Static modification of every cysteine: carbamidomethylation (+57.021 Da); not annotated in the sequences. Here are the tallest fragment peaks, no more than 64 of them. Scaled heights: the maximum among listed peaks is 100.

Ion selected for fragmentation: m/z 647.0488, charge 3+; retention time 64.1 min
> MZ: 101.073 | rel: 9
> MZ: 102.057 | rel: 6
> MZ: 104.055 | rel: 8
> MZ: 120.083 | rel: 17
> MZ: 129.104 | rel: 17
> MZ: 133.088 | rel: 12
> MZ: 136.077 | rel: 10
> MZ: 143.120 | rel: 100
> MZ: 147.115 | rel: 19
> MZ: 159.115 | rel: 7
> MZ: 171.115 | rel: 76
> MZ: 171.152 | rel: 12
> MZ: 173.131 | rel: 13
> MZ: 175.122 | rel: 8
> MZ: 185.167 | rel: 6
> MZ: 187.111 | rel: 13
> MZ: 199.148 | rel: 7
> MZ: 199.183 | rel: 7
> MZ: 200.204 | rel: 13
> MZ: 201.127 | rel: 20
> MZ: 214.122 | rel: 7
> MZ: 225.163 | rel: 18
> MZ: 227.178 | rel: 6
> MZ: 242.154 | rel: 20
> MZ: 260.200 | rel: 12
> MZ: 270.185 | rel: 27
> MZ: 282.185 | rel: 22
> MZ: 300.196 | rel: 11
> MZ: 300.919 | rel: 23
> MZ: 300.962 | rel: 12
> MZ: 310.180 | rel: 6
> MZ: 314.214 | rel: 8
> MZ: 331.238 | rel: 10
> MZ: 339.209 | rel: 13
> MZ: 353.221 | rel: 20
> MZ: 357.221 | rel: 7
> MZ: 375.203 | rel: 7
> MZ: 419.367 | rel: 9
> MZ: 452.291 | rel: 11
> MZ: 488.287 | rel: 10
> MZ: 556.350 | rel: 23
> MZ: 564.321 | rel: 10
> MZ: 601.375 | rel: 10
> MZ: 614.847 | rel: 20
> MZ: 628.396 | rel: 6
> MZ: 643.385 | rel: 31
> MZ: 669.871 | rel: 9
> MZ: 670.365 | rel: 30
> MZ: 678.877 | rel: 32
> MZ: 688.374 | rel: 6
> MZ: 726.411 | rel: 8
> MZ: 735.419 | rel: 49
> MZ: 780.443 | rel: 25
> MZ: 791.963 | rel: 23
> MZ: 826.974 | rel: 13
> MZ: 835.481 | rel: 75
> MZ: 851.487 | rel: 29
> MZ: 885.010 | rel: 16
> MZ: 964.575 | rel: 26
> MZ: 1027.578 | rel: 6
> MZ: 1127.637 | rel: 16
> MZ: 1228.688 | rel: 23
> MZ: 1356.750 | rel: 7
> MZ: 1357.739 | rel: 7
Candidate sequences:
- GLVSLIQTYLAHSPQALK	0.99
Chemical formula: C89H147N23O25
Precursor mass error: +15.8 ppm
Explained intensity: 79%
Bonds covered: 15 of 17
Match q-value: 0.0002
Taxon: Brochothrix thermosphacta
Precursor neutral mass: 1938.125 Da
Order not fixed by the main ion series: G1-L2, P14-Q15
Explained peaks:
> MZ: 101.073 | rel: 9 | assignment: imm. Q
> MZ: 102.057 | rel: 6 | assignment: ?
> MZ: 104.055 | rel: 8 | assignment: ?
> MZ: 120.083 | rel: 17 | assignment: ?
> MZ: 129.104 | rel: 17 | assignment: y1-H2O
> MZ: 133.088 | rel: 12 | assignment: ?
> MZ: 136.077 | rel: 10 | assignment: imm. Y
> MZ: 143.120 | rel: 100 | assignment: a2
> MZ: 147.115 | rel: 19 | assignment: y1
> MZ: 159.115 | rel: 7 | assignment: int(VS-CO)
> MZ: 171.115 | rel: 76 | assignment: b2
> MZ: 171.152 | rel: 12 | assignment: ?
> MZ: 173.131 | rel: 13 | assignment: int(SL-CO)
> MZ: 175.122 | rel: 8 | assignment: ?
> MZ: 185.167 | rel: 6 | assignment: ?
> MZ: 187.111 | rel: 13 | assignment: int(VS)
> MZ: 199.148 | rel: 7 | assignment: ?
> MZ: 199.183 | rel: 7 | assignment: int(LI-CO)
> MZ: 200.204 | rel: 13 | assignment: ?
> MZ: 201.127 | rel: 20 | assignment: int(SL)
> MZ: 214.122 | rel: 7 | assignment: ?
> MZ: 225.163 | rel: 18 | assignment: ?
> MZ: 227.178 | rel: 6 | assignment: int(LI)
> MZ: 242.154 | rel: 20 | assignment: int(IQ)
> MZ: 260.200 | rel: 12 | assignment: y2
> MZ: 270.185 | rel: 27 | assignment: b3
> MZ: 282.185 | rel: 22 | assignment: int(LVS-H2O)
> MZ: 300.196 | rel: 11 | assignment: int(LVS)
> MZ: 300.919 | rel: 23 | assignment: ?
> MZ: 300.962 | rel: 12 | assignment: ?
> MZ: 310.180 | rel: 6 | assignment: ?
> MZ: 314.214 | rel: 8 | assignment: y3-NH3
> MZ: 331.238 | rel: 10 | assignment: y3
> MZ: 339.209 | rel: 13 | assignment: b4-H2O
> MZ: 353.221 | rel: 20 | assignment: ?
> MZ: 357.221 | rel: 7 | assignment: b4
> MZ: 375.203 | rel: 7 | assignment: ?
> MZ: 419.367 | rel: 9 | assignment: ?
> MZ: 452.291 | rel: 11 | assignment: b5-H2O
> MZ: 488.287 | rel: 10 | assignment: ?
> MZ: 556.350 | rel: 23 | assignment: y5
> MZ: 564.321 | rel: 10 | assignment: y10^2+
> MZ: 601.375 | rel: 10 | assignment: ?
> MZ: 614.847 | rel: 20 | assignment: y11^2+
> MZ: 628.396 | rel: 6 | assignment: ?
> MZ: 643.385 | rel: 31 | assignment: y6
> MZ: 669.871 | rel: 9 | assignment: y12-H2O^2+
> MZ: 670.365 | rel: 30 | assignment: y12-NH3^2+
> MZ: 678.877 | rel: 32 | assignment: y12^2+
> MZ: 688.374 | rel: 6 | assignment: ?
> MZ: 726.411 | rel: 8 | assignment: y13-H2O^2+
> MZ: 735.419 | rel: 49 | assignment: y13^2+
> MZ: 780.443 | rel: 25 | assignment: y7
> MZ: 791.963 | rel: 23 | assignment: y14^2+
> MZ: 826.974 | rel: 13 | assignment: y15-NH3^2+
> MZ: 835.481 | rel: 75 | assignment: y15^2+
> MZ: 851.487 | rel: 29 | assignment: y8
> MZ: 885.010 | rel: 16 | assignment: y16^2+
> MZ: 964.575 | rel: 26 | assignment: y9
> MZ: 1027.578 | rel: 6 | assignment: ?
> MZ: 1127.637 | rel: 16 | assignment: y10
> MZ: 1228.688 | rel: 23 | assignment: y11
> MZ: 1356.750 | rel: 7 | assignment: y12
> MZ: 1357.739 | rel: 7 | assignment: ?

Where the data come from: Recorded for this sample: material: bacterial cells; medium: meat simulation medium; time: exponential growth phase. Digestion of the proteins employed trypsin. MS/MS on Q Exactive HF-X, fragmentation by HCD.